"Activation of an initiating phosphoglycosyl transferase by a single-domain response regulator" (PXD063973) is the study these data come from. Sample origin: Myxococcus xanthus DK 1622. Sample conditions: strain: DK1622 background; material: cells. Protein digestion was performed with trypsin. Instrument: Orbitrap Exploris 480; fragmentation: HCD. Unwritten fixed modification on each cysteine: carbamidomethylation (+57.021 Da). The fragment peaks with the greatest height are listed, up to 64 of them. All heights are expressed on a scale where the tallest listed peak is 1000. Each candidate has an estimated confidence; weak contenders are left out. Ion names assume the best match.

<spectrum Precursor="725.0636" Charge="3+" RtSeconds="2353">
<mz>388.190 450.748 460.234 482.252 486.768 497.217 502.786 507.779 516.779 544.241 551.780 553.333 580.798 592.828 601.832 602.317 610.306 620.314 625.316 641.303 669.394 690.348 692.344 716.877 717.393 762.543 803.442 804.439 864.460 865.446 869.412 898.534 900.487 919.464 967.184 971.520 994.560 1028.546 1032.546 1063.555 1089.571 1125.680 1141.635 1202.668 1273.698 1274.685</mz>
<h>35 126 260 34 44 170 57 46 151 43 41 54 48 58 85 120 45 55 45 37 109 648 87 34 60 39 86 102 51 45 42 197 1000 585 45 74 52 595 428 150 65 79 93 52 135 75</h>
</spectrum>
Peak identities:
y6: 690.348
y7: 803.442
y8: 900.487
y8^2+: 450.748
y9: 971.520
y10: 1028.546
y11: 1141.635
b6: 620.314
b8: 804.439
b9: 919.464
b9^2+: 460.234
b10: 1032.546
b10^2+: 516.779
b12: 1202.668
b12^2+: 601.832
b13: 1273.698
b10-H2O^2+: 507.779
b12-H2O^2+: 592.828
PSDML internal: 544.241
Suggested sequence: GHPQLSIADLLGAPLPSDMLK
Probability correct: 90%
Error: +3.5 ppm
Share of listed intensity explained: 71%
Backbone bonds with an ion: 9 of 20
Measured neutral mass: 2172.169 Da
Order not shown by the fragments: G1-S6, I7-A8, P16-K21